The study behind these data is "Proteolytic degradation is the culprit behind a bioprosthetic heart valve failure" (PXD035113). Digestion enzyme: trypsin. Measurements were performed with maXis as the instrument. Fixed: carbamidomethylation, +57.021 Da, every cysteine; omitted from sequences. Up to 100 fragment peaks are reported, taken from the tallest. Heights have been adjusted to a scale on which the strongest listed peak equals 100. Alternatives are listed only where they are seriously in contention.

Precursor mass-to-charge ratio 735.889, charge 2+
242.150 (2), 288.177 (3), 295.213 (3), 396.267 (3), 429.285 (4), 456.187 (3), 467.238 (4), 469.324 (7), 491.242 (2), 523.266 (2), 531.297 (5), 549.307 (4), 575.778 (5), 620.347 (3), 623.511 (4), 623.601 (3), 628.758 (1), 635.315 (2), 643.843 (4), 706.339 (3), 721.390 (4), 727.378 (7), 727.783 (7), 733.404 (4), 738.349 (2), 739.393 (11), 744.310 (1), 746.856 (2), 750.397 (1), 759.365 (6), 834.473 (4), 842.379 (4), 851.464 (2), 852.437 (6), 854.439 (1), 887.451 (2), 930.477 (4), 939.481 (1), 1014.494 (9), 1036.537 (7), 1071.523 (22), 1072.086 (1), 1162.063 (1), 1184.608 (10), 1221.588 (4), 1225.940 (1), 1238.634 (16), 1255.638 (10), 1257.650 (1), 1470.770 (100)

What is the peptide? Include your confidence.
SKAIGYLNTGYQR
Chance of being right: 99%

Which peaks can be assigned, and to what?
{"523.266": "y4", "738.349": "y6", "1014.494": "y8", "1071.523": "y9", "1184.608": "y10", "1255.638": "y11", "620.347": "b6", "1238.634": "y11-NH3", "727.378": "precursor-NH3^2", "1470.770": "precursor", "242.150": "internal AIG"}

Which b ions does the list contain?
b6.